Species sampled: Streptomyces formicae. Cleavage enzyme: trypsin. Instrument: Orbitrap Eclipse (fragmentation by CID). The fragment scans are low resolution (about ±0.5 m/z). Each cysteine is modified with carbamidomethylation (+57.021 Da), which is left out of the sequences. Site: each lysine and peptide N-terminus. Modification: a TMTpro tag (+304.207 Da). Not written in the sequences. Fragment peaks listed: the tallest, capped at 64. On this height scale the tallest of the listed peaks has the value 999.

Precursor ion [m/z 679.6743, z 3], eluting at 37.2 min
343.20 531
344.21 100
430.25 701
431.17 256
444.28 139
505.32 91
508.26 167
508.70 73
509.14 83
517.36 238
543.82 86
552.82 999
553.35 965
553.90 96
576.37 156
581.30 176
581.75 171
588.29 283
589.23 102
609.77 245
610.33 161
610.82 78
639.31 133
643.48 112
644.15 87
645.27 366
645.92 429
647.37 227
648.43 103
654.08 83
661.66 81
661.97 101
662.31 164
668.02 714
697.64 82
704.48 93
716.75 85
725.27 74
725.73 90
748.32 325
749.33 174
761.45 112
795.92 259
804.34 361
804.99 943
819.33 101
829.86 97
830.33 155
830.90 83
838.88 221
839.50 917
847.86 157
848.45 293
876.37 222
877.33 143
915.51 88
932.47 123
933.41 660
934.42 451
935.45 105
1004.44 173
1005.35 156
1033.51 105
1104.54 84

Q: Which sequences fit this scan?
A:
1. TVAAGGSGQAGGACGTSPAR (confidence 99%)

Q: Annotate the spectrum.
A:
* 343.20 = y3 +PAR
* 430.25 = y4 +S
* 588.29 = y6 +GT
* 748.32 = y7 +C
* 819.33 = y8 +A
* 876.37 = y9 +G
* 933.41 = y10 +G
* 1004.44 = y11 +A
* 505.32 = b2 +TV
* 576.37 = b3 +A
* 647.37 = b4 +A
* 704.48 = b5 +G
* 761.45 = b6 +G
* 848.45 = b7 +S
* 1033.51 = b9 +GQ
* 1104.54 = b10 +A
* 552.82 = b10^2
* 581.30 = b11^2 +G
* 609.77 = b12^2 +G
* 645.27 = b13^2 +A
* 725.27 = b14^2 +C
* 804.34 = b16^2 +GT
* 847.86 = b17^2 +S
* 543.82 = b10-H2O^2
* 838.88 = b17-H2O^2
* 431.17 = y4 13C
* 589.23 = y6 13C
* 648.43 = b4 13C
* 749.33 = y7 13C
* 877.33 = y9 13C
* 934.42 = y10 13C

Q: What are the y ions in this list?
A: y3, y4, y6, y7, y8, y9, y10 and y11.